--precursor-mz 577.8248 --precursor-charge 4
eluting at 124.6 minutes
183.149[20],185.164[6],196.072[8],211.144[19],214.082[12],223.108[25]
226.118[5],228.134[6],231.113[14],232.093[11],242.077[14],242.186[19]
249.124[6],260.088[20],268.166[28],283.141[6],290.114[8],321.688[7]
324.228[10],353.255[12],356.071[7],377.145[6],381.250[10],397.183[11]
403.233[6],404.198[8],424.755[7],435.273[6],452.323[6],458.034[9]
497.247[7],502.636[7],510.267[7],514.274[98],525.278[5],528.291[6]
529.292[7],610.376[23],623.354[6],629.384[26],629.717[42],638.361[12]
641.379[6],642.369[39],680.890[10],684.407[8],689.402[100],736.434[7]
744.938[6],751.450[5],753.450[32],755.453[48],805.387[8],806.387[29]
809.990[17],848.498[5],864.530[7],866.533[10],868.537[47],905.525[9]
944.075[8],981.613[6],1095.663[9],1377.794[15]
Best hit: DGSYGPLLKPGQNILLKPQNR (99%)
Precursor mass error: +0.1 ppm; Backbone bonds with an ion: 13 of 20; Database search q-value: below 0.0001; Organism: Chlorobaculum tepidum; Measured neutral mass: 2307.270 Da; Residues the ladder does not order: D1-S3, P10-Q12, P18-R21
Marked peaks: 183.149 is int(PL-CO); 211.144 is int(PL); 226.118 is int(PQ); 228.134 is int(NI); 232.093 is a3; 242.077 is b3-H2O; 242.186 is int(LK); 249.124 is y4-NH3++; 260.088 is b3; 268.166 is int(GPL); 283.141 is int(PGQ); 321.688 is y5++; 324.228 is int(PLL); 381.250 is int(GPLL); 397.183 is int(PGQN); 452.323 is int(PLLK); 497.247 is y4-NH3; 502.636 is y13+++; 510.267 is int(PGQNI); 514.274 is y4; 610.376 is y16+++; 623.354 is int(PGQNIL); 629.384 is y17+++; 629.717 is y17+++ isotope; 642.369 is y5; 680.890 is y12-NH3++; 689.402 is y12++; 744.938 is y13-NH3++; 753.450 is y13++; 755.453 is y6; 809.990 is y14++; 866.533 is y15++; 868.537 is y7; 981.613 is y8; 1095.663 is y9; 1377.794 is y12

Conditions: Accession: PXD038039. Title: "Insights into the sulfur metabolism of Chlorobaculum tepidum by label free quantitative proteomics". The sample under study is from Chlorobaculum tepidum TLS. Recorded for this sample: material: whole cell lysate; time: 40 hours post incubation. The digesting enzyme was trypsin. Fragmentation was done with HCD.